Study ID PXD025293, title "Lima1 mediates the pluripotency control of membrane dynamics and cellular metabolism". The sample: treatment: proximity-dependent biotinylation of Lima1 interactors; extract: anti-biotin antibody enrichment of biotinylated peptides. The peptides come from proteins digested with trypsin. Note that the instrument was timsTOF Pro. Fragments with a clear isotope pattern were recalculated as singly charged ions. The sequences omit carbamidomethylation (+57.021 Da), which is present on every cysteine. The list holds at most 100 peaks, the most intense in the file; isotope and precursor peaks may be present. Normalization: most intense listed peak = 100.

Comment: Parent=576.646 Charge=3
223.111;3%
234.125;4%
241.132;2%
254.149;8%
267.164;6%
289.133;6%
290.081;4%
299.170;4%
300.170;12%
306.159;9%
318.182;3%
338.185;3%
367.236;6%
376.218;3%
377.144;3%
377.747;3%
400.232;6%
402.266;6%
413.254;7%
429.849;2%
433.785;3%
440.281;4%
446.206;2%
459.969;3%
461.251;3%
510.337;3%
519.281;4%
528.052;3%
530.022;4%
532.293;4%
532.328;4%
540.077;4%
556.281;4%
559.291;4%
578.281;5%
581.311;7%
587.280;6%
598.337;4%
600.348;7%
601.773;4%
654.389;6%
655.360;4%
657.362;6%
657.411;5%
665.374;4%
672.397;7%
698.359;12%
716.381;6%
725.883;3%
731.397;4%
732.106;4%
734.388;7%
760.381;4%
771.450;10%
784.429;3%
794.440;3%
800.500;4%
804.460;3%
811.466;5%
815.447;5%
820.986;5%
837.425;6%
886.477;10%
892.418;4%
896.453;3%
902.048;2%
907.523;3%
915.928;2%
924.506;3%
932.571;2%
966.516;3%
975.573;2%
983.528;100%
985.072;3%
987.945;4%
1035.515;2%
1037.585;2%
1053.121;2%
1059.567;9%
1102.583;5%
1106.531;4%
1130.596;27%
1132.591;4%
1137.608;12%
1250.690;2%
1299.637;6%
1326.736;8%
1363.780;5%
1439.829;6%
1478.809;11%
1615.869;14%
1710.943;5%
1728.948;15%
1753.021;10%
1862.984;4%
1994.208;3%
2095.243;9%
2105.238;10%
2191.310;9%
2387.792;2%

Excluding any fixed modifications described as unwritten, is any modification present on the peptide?
No.

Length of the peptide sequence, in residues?
It contains 14 residues.

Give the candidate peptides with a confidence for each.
{"ANIIWFPDNFLIHK": "99%"}

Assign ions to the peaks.
299.170 → b3
377.144 → DNF internal
413.254 → IIW internal
510.337 → y4
581.311 → b5-NH3
587.280 → PDNFL internal
598.337 → b5
657.411 → y5
771.450 → y6
886.477 → y7
983.528 → y8
1130.596 → y9
1299.637 → y10-NH3

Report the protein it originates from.
WASH complex subunit 4 (Washc4, Q3UMB9), residues 354 to 367.

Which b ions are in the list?
b3 and b5.

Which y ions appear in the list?
y4, y5, y6, y7, y8 and y9.